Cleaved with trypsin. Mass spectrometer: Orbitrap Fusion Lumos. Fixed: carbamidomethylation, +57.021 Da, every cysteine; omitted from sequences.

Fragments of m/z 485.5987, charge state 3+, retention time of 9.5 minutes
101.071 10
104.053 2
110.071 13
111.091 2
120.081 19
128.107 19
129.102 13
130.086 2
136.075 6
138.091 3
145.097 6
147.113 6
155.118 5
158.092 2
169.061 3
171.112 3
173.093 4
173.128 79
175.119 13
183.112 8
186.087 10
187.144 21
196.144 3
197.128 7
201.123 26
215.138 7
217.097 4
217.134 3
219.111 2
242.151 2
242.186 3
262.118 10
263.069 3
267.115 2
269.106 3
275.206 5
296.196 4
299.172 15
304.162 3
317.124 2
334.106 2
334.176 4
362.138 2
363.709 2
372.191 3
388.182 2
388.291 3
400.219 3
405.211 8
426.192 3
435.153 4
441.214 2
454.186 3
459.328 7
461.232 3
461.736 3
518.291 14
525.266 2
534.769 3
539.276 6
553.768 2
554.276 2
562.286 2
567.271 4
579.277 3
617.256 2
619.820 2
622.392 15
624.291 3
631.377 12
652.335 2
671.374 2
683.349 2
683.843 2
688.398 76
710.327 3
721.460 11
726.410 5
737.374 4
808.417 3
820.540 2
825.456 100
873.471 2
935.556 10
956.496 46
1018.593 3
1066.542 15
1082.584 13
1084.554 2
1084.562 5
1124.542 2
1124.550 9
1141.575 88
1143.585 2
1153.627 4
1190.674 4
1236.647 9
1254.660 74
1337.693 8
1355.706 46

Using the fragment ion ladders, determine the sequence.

The precursor m/z of 485.5987 at charge 3+ translates to a neutral mass of 1453.774 Da.

y ions, from the C-terminus, starting at water plus a proton (19.018):
y1 175.119: +156.101 = R
y2 304.162: +129.043 = E
y3 405.211: +101.049 = T
y4 518.291: +113.080 = L/I
y5 631.377: +113.086 = L/I
y6 688.398: +57.021 = G
y7 825.456: +137.058 = H
y8 956.496: +131.040 = M
y9 1084.554: +128.058 = Q
y10 1141.575: +57.021 = G
y11 1254.660: +113.085 = L/I
y12 1355.706: +101.046 = T
Subtracting the last y ion from MH+: 99.08 = V

Matched peptide: VTLGQMHGLLTER. Calculated mass: 1453.771 Da. The mass differences alone cannot distinguish L from I.

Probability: 0.99
Ion assignments:
y_7 825.456
y_10 1141.575
a_2 173.128
y_6 688.398
y_11 1254.660
y_12 1355.706
y_8 956.496
b_2 201.123
TL-28 internal 187.144
LGQ internal 299.172
y_9-18 1066.542
y_4 518.291
y_1 175.119
imm(H) 110.071
y_5 631.377
GQ internal 186.087
imm(Q) 101.071
y_11-18 1236.647
y_10-17 1124.550
y_12-18 1337.693
b_2-18 183.112
y_3 405.211
TL internal 215.138
TL-18 internal 197.128
b_3-18 296.196
MH internal 269.106
GQMH internal 454.186
LG internal 171.112
y_2 304.162
TLGQ internal 400.219
y_9 1084.554
y_1-17 158.092
y_3-17 388.182
imm(M) 104.053
y_6-17 671.374
y_10-18^2 562.286